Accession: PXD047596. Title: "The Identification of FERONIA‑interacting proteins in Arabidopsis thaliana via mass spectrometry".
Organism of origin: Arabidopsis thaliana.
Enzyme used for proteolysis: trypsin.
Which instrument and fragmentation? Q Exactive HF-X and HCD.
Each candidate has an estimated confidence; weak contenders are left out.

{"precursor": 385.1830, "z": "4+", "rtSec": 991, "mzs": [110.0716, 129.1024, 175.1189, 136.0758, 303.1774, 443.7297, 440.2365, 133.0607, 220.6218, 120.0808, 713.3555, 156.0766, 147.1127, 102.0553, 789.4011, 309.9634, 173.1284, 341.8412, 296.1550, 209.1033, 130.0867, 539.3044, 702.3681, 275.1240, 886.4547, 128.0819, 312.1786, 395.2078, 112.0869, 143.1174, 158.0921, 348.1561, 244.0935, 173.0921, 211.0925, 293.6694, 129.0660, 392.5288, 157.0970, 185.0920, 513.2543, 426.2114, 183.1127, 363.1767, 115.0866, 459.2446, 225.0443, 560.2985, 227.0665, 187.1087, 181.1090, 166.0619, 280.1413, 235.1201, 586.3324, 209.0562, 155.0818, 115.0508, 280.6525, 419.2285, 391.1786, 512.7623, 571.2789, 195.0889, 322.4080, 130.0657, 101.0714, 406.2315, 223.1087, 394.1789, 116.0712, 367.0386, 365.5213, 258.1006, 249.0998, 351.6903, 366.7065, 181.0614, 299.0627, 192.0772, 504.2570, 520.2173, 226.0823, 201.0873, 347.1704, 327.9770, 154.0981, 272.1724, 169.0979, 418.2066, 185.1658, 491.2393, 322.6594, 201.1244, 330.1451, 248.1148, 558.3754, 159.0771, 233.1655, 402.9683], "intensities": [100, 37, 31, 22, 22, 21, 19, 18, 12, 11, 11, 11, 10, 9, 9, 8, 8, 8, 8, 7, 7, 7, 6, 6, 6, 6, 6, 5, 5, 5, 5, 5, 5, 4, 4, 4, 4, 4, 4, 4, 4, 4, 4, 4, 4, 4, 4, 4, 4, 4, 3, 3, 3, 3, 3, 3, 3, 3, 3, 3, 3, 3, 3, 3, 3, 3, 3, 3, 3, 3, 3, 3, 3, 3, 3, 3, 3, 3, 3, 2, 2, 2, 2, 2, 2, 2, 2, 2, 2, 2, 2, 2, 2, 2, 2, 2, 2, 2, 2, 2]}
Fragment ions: 175.1189 y1 +R, 303.1774 y3 +GA, 440.2365 y4 +H, 220.6218 y4^2, 539.3044 y5 +V, 702.3681 y6 +Y, 351.6903 y6^2, 789.4011 y7 +S, 395.2078 y7^2, 886.4547 y8 +P, 443.7297 y8^2, 296.1550 y8^3, 341.8412 y9^3 +H, 365.5213 y10^3 +A, 244.0935 b2 +DQ, 158.0921 y1-NH3, 226.0823 b2-H2O, 227.0665 b2-NH3, 129.0660 int GA, 157.0970 int PS-CO, 173.0921 int EA-CO, 181.1090 int AH-CO, 185.0920 int PS, 195.0889 int HG, 201.0873 int EA, 209.1033 int AH, 235.1201 int HP, 280.1413 int AAH, 330.1451 int PSY-H2O, 348.1561 int PSY, 101.0714 immonium Q, 102.0553 immonium E, 110.0716 immonium H, 112.0869 immonium R-NH3, 136.0758 immonium Y
First choice: DQEAAHPSYVHGAR
Match probability: 99%
Mods: none; Chemical formula: C65H96N22O22; Calculated monoisotopic mass: 1536.7070 Da; Error: -2.6 ppm; Intensity explained: 55%; Neutral mass: 1536.703 Da